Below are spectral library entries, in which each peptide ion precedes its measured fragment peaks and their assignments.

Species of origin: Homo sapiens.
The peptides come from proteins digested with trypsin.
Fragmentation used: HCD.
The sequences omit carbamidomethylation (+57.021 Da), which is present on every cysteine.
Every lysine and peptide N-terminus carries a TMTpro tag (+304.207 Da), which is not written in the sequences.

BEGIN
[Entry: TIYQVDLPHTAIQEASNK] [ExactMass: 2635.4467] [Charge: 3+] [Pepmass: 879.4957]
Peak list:
110.071	291 Imm-H
136.076	274 Imm-Y
159.092	141
175.119	179
207.124	268 int(PH-CO)
230.171	215
235.119	531 int(PH)
305.216	270 tag ion
336.167	114 int(PHT)
388.288	163
405.739	117
406.266	251 b1
451.321	430 y1
519.347	452 b2
565.364	236 y2
652.395	319 y3
682.410	415 b3
686.382	196 b9^2
723.431	360 y4
727.900	146 b10-H2O^2
728.402	186 b10-NH3^2
736.908	117 b10^2
737.411	229
748.419	111
750.911	125
763.920	228 b11-NH3^2
772.927	141
810.469	433 b4
814.401	190
816.407	450
852.475	250 y5
909.538	141 b5
963.512	159 y6-NH3
980.533	264 y6
1024.564	999 b6
1093.619	190 y7
1137.648	498 b7
1164.656	158 y8
1265.705	128 y9
1598.794	124
END
Assignment confidence: good, 90%

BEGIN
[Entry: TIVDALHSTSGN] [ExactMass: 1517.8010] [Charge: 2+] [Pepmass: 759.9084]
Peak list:
110.071	999 Imm-H
175.119	26
179.093	31
189.087	20 int(ST)
190.082	27 y2
207.087	56 int(HS-H2O)
215.103	25 int(VD)
225.098	109 int(HS)
230.171	36
246.098	20
251.150	25 int(LH)
277.114	40 y3
305.216	30 tag ion
308.136	21
309.712	21
322.187	26 int(ALH)
367.225	27
402.744	26
406.263	97 b1
491.351	25 a2
513.817	24
519.347	126 b2
527.815	108 b7^2
557.334	30
562.325	106 b8-H2O^2
571.331	82 b8^2
584.242	44 y6-H2O
585.225	36 y6-NH3
602.252	100 y6
603.845	28
612.849	42 b9-H2O^2
618.415	92 b3
647.357	24
656.367	21 b10-H2O^2
733.442	464 b4
751.399	21 precursor-NH3^2
776.483	36 a5
804.479	661 b5
889.568	80 a6
917.563	576 b6
END
Assignment confidence: firm, 99%

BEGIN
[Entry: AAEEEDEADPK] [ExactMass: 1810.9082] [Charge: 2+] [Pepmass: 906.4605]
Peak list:
140.508	18
230.170	78
232.177	21
233.180	42
305.215	80 tag ion
319.210	14
348.257	44 a1
376.252	148 b1
387.236	26
388.237	33
388.288	35
392.251	13
393.254	17
447.289	74 b2
451.321	65 y1
547.370	25
548.373	999 y2
576.332	91 b3
663.400	61 y3
677.377	14 a4
705.374	80 b4
734.437	22 y4
806.422	13 a5
834.416	59 b5
863.480	35 y5
897.459	14 precursor-H2O^2
949.443	129 b6
978.507	18 y6
1050.490	20 a7
1078.486	88 b7
1103.417	18
1104.414	22
1149.521	51 b8
1246.542	25 b9-H2O
1264.549	414 b9
1650.778	41
1651.780	60
1654.781	19
1655.801	23
1656.799	30
END
Assignment confidence: firm, 99%

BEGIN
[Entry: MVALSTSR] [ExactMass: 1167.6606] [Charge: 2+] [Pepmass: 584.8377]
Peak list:
112.087	90 Imm-R-NH3
158.092	142 y1-NH3
175.119	477 y1
230.171	83
245.124	140 y2-NH3
304.196	61
316.712	65
346.172	68 y3-NH3
352.705	238
433.202	61 y4-NH3
436.256	220 b1
450.230	78 y4
496.242	85
535.324	222 b2
543.264	59
544.263	72
563.315	64 y5
575.831	83 precursor-H2O^2
606.361	416 b3
634.351	112 y6
719.445	194 b4
733.418	160 y7
762.448	367
788.466	76 b5-H2O
806.474	110 b5
864.461	65
939.502	129
989.516	81
990.507	133
993.520	92
994.521	123
995.527	156
1006.532	297
1007.530	748
1008.529	813
1011.540	820
1013.547	999
1040.538	59
1041.543	70
1049.523	70
END
Assignment confidence: firm, 99%

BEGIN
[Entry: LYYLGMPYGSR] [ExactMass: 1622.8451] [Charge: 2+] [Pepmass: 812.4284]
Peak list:
110.071	77
112.087	56 Imm-R-NH3
136.076	145 Imm-Y
158.092	74 y1-NH3
175.119	268 y1
230.172	89
233.128	137
261.123	78
305.215	182 tag ion
318.145	64 int(PYG)
390.305	169 a1
418.300	319 b1
451.321	65
476.174	60
519.256	90
546.358	124
562.261	280 y5-NH3
579.287	233 y5
581.363	197 b2
744.426	193 b3
767.349	193 y7
857.514	71 b4
880.434	142 y8
914.531	284 b5
1043.496	167 y9
1045.576	92 b6
1206.559	300 y10
1319.640	71
1391.676	60
1394.686	62
1445.691	128
1446.692	144
1449.705	81
1451.708	79
1461.716	222
1462.715	733
1463.714	999
1466.724	390
1467.727	443
1468.731	522
END
Assignment confidence: firm, 99%

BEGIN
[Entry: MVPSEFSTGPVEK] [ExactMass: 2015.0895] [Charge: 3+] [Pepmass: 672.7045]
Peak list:
120.081	776 Imm-F
136.075	76
155.081	187 int(GP)
167.081	89
169.133	316 int(VP-CO)
197.128	131 int(VP)
230.113	139
230.171	72
241.082	157
258.108	60
259.092	67
296.124	88 int(PSE-H2O)
305.215	100 tag ion
314.134	70 int(PSE)
328.112	91
388.746	138 y4^2
408.260	63 a1
415.725	58
418.256	162
419.259	174
436.256	467 b1
451.321	472 y1
507.329	87 a2
535.324	999 b2
562.353	106 y2-H2O
580.363	689 y2
630.335	69
679.431	244 y3
701.397	128 b4-H2O
719.408	162 b4
744.358	62
745.362	460
746.364	469
776.484	351 y4
820.456	81 a5
830.439	77 b5-H2O
833.506	163 y5
848.451	623 b5
858.446	110
995.518	105 b6
END
Assignment confidence: firm, 99%